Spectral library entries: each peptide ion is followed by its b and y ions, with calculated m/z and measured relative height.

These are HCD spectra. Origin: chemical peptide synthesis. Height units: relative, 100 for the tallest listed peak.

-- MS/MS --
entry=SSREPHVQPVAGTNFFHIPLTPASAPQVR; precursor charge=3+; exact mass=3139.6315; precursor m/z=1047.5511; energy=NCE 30
# m/z	INTENSITY	annotation
175.12	2.6	y1
460.22	2.6	b4
499.30	1.8	y4
568.82	1.5	y11 2+
625.37	1.1	y12 2+
673.84	1.3	b13 2+
693.90	1.2	y13 2+
730.87	4.6	b14 2+
793.40	5.3	b7
804.40	12.2	b15 2+
825.46	13.6	y8
877.93	14.4	b16 2+
921.45	11.3	b8
926.51	3.8	y9
946.46	62.1	b17 2+
1003.01	47.6	b18 2+
1108.07	2.4	b20 2+
1110.60	2.4	y21 2+
1136.64	100.0	y11
1158.60	2.0	b21 2+
1188.61	1.6	b11
1249.73	7.2	y12
1386.79	3.5	y13
1607.79	1.6	b15
1754.86	4.6	b16

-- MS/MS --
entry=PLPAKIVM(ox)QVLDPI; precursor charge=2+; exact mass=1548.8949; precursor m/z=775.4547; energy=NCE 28
# m/z	INTENSITY	annotation
132.10	1.4	y1
211.14	16.7	b2
229.15	100.0	y2
344.18	21.8	y3
379.23	2.5	b4
457.27	0.9	y4
497.79	5.0	b9 2+
507.33	1.4	b5
547.33	6.4	b10 2+
603.87	2.8	b11 2+
620.41	3.9	b6
661.38	10.3	b12 2+
670.39	4.2	y12 2+
719.48	4.6	b7
866.52	3.2	b8
994.58	3.1	b9
1093.64	8.6	b10
1206.73	13.0	b11
1321.75	42.4	b12
1339.77	6.4	y12

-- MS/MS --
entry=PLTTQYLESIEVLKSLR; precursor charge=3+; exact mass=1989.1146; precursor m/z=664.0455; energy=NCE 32
# m/z	INTENSITY	annotation
175.12	13.6	y1
211.14	86.8	b2
252.17	2.6	y4 2+
288.20	6.7	y2
308.71	9.9	y5 2+
312.19	37.7	b3
358.24	14.0	y6 2+
375.24	41.5	y3
413.24	7.9	b4
422.77	15.5	y7 2+
479.31	8.7	y8 2+
503.33	52.9	y4
522.82	22.1	y9 2+
541.30	19.6	b5
587.35	19.1	y10 2+
616.41	52.1	y5
643.89	26.9	y11 2+
704.36	22.5	b6
715.48	41.1	y6
725.42	44.1	y12 2+
789.45	23.6	y13 2+
817.45	9.3	b7
839.97	41.6	y14 2+
844.53	62.5	y7
851.97	1.8	b15 2+
890.50	100.0	y15 2+
946.49	9.8	b8
947.04	23.8	y16 2+
957.61	13.7	y8
1033.52	9.0	b9
1044.64	32.5	y9
1146.60	1.4	b10
1173.68	30.6	y10
1275.65	5.1	b11
1286.77	14.6	y11
1374.72	1.7	b12
1449.83	9.9	y12
1577.89	1.3	y13